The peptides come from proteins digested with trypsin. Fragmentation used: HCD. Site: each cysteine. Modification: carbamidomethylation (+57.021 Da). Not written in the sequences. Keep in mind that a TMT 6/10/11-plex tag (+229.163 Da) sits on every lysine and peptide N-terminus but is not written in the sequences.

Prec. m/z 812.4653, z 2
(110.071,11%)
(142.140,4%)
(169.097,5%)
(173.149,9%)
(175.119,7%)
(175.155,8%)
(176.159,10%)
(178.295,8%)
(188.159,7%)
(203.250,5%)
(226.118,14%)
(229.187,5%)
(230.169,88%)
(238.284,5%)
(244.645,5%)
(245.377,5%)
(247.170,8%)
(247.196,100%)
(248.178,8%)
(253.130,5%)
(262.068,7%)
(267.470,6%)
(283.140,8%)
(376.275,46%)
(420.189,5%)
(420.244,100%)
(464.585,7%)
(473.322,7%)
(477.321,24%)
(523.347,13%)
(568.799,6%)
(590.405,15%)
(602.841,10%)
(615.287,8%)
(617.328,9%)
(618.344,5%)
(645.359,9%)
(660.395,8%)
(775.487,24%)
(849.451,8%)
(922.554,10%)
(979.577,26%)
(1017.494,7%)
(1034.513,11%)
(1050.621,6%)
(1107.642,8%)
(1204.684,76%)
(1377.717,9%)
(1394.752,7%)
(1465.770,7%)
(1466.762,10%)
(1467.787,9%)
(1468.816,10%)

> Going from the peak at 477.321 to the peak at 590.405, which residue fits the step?
The spacing comes out at 113.084. That corresponds to leucine or isoleucine (L/I), residue mass 113.084.

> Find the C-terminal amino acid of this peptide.
Lysine [K].

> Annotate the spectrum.
internal PQ 226.118
tag ion 230.169
internal PQG 283.140
y(1) 376.275
b(1) 420.244
y(2) 477.321
y(3) 590.405
y(9)²⁺ 602.841
internal PQGFGQ 615.287
b(3) 645.359
y(5) 775.487
b(5) 849.451
y(6) 922.554
y(7) 979.577
b(7)-NH3 1017.494
b(7) 1034.513
y(8) 1107.642
y(9) 1204.684

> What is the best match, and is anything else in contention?
W(kyn)PQGFGQLTK (fairly confident, 90%)

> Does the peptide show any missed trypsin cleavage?
No.

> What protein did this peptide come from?
Lysosomal acid phosphatase (ACP2, P11117, Homo sapiens), residues 61 to 70 (other genes whose proteins hold it: 1).

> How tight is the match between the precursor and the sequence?
The error is -1.6 ppm relative to the theoretical m/z of 812.4666.

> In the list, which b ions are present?
b1, b3, b5 and b7.